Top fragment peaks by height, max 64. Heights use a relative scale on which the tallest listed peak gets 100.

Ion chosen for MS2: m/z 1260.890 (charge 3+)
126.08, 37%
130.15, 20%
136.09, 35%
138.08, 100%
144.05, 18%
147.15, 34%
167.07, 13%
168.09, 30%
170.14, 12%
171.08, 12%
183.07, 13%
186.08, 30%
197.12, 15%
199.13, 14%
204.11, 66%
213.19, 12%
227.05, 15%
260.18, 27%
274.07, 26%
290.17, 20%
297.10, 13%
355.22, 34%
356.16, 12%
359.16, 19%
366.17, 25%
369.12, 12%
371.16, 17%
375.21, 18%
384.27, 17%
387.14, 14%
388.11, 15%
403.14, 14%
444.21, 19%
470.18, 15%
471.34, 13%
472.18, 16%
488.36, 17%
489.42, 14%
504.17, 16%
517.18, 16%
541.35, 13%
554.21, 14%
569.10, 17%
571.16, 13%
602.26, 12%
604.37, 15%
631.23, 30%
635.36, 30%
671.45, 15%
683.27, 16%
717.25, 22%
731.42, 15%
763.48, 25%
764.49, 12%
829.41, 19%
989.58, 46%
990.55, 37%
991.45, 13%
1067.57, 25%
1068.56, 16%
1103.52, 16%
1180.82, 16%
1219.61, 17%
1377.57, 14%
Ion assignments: nothing assigned
Possible sequences: no confident match

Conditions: The biological material was derived from Mus musculus. Instrument: Orbitrap Fusion Lumos. The fragment scans are low resolution (about ±0.5 m/z).